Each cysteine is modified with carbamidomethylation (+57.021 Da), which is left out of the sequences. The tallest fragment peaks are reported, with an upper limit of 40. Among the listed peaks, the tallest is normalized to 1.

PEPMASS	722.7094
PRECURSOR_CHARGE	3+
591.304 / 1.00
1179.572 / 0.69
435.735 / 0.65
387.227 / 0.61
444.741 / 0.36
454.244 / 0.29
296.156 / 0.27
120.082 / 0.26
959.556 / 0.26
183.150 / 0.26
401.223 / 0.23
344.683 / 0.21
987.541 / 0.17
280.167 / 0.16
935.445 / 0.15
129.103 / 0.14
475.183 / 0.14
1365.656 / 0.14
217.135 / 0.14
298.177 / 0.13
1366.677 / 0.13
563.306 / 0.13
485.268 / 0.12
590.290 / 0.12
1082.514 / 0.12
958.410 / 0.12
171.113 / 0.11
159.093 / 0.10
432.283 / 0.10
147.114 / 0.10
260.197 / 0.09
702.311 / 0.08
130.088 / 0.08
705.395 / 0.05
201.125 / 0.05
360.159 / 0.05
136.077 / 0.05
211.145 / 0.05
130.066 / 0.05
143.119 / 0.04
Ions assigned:
* 147.114 = y1
* 260.197 = y2
* 432.283 = y4
* 705.395 = y6
* 935.445 = y8
* 1082.514 = y9
* 1179.572 = y10
* 590.290 = y10++
* 1365.656 = y12
* 454.244 = b4
* 591.304 = b5
* 296.156 = b5++
* 344.683 = b6++
* 401.223 = b7++
* 444.741 = b8++
* 987.541 = b9
* 129.103 = y1-H2O
* 130.088 = y1-NH3
* 435.735 = b8-H2O++
* 485.268 = b9-H2O++
* 563.306 = a5
* 183.150 = internal PI-CO
* 201.125 = internal IS
* 211.145 = internal PI
* 280.167 = internal PIS-H2O
* 298.177 = internal PIS
* 360.159 = internal PFD
* 475.183 = internal PFDD
* 120.082 = immonium F
* 159.093 = immonium W
Rank 1: RAPEHPISVPFDDSWTALK
ID confidence: 0.99
Formula: C99H148N26O29
Precursor error: +7.3 ppm
Share of listed intensity explained: 80%
Cleavages seen: 12 of 18
Measured neutral mass: 2165.106 Da
Residues whose order the peaks leave open: R1-E4, S14-W15, T16-A17

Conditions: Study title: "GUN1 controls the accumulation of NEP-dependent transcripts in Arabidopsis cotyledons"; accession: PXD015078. The sample was taken from Arabidopsis thaliana. Protein digestion was performed with trypsin. Spectrometer: Q Exactive.